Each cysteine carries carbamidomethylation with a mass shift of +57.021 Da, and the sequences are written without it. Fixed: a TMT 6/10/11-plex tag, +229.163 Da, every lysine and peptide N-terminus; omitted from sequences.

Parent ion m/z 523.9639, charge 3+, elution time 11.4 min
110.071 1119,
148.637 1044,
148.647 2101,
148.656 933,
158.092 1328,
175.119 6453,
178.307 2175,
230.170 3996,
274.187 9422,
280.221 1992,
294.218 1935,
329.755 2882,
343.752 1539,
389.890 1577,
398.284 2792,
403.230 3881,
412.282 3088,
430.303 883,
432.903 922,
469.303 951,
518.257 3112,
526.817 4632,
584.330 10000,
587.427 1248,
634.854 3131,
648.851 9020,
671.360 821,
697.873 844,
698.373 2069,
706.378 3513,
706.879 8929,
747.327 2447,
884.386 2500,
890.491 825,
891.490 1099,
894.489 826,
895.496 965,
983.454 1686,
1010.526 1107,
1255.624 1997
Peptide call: KVHNDDEVR
P(correct): 99%
Share of listed intensity explained: 61%
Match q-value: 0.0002
Neutral mass: 1568.870 Da
Order not shown by the fragments: none
Ions assigned:
- 110.071: immonium H
- 158.092: y1-NH3+
- 175.119: y1+
- 230.170: cleaved tag
- 274.187: y2+
- 294.218: b1++
- 343.752: b2++
- 403.230: y3+
- 412.282: b3++
- 469.303: b4++
- 518.257: y4+
- 526.817: b5++
- 584.330: b6++
- 587.427: b1+
- 648.851: b7++
- 747.327: y6+
- 884.386: y7+
- 983.454: y8+

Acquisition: The biological material was derived from Arabidopsis thaliana. Sample conditions: strain: Col-4; material: seedlings; genotype: wild type; medium: half-strength Murashige and Skoog, 1% sucrose, agar; fraction: 5. Cleavage enzyme: trypsin. Which instrument and fragmentation? Orbitrap Fusion Lumos and HCD.